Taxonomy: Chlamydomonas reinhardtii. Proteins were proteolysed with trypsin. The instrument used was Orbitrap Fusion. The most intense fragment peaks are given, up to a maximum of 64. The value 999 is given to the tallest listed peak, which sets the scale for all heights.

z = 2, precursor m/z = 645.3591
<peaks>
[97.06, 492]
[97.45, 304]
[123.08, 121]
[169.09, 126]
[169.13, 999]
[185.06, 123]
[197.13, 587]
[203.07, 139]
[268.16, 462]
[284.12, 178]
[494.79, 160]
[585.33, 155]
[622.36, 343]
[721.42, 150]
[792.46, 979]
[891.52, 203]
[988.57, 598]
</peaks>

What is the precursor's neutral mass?
By the relation M = (m/z − 1.00728) × 2, M is 1288.704 Da.

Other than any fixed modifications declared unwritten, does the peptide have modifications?
The answer is no.

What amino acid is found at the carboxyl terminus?
It is lysine (K).

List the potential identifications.
DSVPVAVAFVTGK
Confidence: confident

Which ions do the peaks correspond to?
- int VP-CO, 169.13
- b2-H2O, 185.06
- int VP, 197.13
- b2, 203.07
- int PVA, 268.16
- b3-H2O, 284.12
- y10(2+), 494.79
- int PVAVAF, 585.33
- y6, 622.36
- y7, 721.42
- y8, 792.46
- y9, 891.52
- y10, 988.57